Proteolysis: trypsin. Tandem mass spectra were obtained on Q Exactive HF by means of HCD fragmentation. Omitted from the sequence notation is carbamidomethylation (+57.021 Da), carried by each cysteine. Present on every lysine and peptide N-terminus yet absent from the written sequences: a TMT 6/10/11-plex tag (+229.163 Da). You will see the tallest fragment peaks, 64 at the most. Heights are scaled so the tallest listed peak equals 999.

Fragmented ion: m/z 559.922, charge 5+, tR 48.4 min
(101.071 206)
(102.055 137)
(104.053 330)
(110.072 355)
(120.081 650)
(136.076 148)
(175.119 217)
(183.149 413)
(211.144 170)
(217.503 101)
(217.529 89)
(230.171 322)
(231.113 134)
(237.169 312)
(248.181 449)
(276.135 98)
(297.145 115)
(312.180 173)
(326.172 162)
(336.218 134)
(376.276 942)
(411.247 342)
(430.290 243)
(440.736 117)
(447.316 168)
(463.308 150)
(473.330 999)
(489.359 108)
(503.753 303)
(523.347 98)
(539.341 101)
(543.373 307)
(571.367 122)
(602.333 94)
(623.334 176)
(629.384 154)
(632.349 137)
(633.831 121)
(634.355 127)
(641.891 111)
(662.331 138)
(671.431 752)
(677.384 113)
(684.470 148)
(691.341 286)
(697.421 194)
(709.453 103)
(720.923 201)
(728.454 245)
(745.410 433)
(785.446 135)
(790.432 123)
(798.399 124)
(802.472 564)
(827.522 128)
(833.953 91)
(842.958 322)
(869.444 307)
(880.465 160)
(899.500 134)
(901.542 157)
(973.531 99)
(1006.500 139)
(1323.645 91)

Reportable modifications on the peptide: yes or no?
No, nothing to report.

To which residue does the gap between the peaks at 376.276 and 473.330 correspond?
That is a gap of 97.054, so it matches proline (P) (residue mass 97.053).

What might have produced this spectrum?
1. SLLQMVPLDEGTSERPLQVPK: near certain

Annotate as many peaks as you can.
101.071 is Q immonium | 102.055 is E immonium | 104.053 is M immonium | 230.171 is whole tag | 237.169 is y2++ | 326.172 is int PLD | 376.276 is y1 | 430.290 is b2 | 473.330 is y2 | 543.373 is b3 | 632.349 is y15+++ | 641.891 is y9++ | 671.431 is b4 | 720.923 is y11++ | 785.446 is y12++ | 802.472 is b5 | 833.953 is y13-H2O++ | 842.958 is y13++ | 899.500 is y14++ | 901.542 is b6

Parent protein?
Inositol polyphosphate 5-phosphatase OCRL (Ocrl, D3ZGS3), residues 717 to 737.

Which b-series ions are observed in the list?
b2, b3, b4, b5 and b6.